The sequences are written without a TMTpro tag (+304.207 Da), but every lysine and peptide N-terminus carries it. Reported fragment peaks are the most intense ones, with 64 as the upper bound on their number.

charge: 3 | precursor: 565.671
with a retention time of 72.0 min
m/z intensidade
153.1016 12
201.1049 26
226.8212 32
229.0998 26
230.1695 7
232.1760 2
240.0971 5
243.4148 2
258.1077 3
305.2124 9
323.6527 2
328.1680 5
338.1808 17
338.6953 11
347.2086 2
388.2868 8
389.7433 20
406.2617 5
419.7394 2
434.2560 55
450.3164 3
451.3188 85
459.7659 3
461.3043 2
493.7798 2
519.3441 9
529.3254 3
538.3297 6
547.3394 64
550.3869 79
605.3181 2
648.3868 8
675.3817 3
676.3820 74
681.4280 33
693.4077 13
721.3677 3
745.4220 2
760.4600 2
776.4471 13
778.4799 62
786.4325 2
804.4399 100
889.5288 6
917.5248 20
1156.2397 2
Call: EIEQLPMVK [99%]
Mods: only the fixed ones | Elemental formula: C64[13C]14H133N13[15N]4O21S | Calculated mass: 1693.9934 Da | Explained intensity: 83% | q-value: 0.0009 | Residues the ladder does not order: none
Peak annotations:
mz,ion
201.1049,int. PM-CO
229.0998,int. PM
240.0971,int. EQ-H2O
258.1077,int. EQ
305.2124,cleaved tag
328.1680,int. PMV
389.7433,y4++
406.2617,a1
434.2560,b1
451.3188,y1
519.3441,a2
529.3254,b2-H2O
547.3394,b2
550.3869,y2
648.3868,a3
676.3820,b3
681.4280,y3
776.4471,a4
778.4799,y4
786.4325,b4-H2O
804.4399,b4
889.5288,a5
917.5248,b5

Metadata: The digest was prepared with trypsin. The peptides were measured on Orbitrap Fusion Lumos.